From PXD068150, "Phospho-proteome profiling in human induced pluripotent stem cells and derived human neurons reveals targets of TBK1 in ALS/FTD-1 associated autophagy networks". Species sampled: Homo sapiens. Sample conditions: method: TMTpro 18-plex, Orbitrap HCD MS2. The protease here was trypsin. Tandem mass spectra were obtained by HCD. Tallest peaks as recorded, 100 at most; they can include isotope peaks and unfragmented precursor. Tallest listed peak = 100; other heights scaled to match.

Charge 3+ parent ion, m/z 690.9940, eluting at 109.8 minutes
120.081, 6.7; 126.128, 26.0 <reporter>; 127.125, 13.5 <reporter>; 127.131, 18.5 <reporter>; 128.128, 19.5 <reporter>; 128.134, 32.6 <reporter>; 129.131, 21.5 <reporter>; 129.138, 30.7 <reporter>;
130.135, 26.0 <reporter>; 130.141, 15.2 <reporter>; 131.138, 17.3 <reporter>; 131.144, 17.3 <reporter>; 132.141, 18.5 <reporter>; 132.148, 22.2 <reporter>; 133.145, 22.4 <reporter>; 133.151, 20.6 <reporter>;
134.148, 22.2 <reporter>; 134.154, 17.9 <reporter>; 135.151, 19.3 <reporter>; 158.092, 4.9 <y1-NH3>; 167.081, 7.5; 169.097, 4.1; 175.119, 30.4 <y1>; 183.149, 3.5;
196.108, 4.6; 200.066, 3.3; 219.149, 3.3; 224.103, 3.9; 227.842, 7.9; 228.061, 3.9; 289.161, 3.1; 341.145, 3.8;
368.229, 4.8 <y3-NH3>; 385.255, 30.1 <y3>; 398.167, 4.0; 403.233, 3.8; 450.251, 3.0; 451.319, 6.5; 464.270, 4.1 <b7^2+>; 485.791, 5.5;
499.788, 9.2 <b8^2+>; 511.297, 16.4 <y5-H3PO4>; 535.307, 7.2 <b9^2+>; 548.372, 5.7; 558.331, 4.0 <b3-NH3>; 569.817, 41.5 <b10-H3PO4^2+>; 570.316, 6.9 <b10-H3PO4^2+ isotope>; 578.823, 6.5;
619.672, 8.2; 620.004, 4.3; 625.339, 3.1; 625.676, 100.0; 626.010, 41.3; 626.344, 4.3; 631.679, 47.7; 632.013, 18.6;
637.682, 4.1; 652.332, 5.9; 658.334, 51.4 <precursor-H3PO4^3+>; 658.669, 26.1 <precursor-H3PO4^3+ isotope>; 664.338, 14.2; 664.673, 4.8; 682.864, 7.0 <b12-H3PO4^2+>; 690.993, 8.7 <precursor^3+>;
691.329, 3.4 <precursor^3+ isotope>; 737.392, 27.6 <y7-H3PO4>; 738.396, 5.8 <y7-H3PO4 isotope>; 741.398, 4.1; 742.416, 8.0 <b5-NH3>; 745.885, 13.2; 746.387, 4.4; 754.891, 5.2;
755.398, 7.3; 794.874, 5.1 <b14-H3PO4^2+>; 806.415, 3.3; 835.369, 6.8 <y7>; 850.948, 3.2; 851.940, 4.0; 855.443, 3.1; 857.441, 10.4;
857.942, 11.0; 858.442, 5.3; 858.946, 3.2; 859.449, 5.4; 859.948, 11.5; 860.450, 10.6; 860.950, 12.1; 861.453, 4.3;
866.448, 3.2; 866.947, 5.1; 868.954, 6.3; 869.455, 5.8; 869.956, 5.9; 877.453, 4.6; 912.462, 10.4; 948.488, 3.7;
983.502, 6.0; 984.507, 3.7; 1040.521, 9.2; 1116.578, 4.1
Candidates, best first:
  [TMTpro]-GRGPSPAAAS[Phospho]PEGS[Phospho]PLR [0.99]
Mass error: -0.9 ppm; Bond coverage: 6 of 16; From protein: GEM-interacting protein (GMIP, Q9P107); Location: 910-926; Organism: Homo sapiens; Order taken from the database: G1-A7, P11-S14, P15-L16